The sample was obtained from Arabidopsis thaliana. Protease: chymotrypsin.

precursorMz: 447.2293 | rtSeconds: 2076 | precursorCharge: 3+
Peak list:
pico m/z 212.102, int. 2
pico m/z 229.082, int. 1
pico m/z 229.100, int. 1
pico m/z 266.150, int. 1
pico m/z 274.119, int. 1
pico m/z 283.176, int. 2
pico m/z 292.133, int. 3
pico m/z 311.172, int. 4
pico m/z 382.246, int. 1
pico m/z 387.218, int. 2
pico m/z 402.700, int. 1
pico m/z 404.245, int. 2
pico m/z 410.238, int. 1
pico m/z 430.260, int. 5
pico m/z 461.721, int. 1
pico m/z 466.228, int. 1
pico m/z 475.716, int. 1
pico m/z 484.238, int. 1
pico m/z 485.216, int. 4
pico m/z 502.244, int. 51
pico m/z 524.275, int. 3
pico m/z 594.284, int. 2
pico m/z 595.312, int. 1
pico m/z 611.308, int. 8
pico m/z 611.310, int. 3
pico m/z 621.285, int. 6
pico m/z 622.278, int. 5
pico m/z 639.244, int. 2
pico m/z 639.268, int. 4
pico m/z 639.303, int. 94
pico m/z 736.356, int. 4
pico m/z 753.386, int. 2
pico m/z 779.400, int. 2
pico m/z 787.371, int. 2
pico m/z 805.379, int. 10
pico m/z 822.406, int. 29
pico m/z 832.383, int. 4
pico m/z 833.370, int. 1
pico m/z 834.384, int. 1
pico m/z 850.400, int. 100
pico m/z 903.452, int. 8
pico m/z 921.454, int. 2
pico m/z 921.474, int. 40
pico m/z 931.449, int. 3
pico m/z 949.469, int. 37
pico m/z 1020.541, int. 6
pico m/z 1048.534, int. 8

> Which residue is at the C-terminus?
L/I, that is, leucine or isoleucine.

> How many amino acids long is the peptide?
Its length is 11 residues.

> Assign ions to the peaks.
292.133 y2 +C[Carbamidomethyl]L, 387.218 b3 +RVM, 502.244 b4 +D, 639.303 b5 +H, 736.356 b6 +P, 850.400 b7 +N, 949.469 b8 +V, 1048.534 b9 +V, 484.238 b4-18, 485.216 b4-17, 622.278 b5-17, 832.383 b7-18, 833.370 b7-17, 931.449 b8-18, 466.228 b8-18^2, 611.308 a5, 822.406 a7, 921.474 a8, 1020.541 a9, 212.102 int. PN, 311.172 int. PNV, 410.238 int. PNVV

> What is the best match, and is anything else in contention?
RVMDHPNVVC[Carbamidomethyl]L (prob. 99%)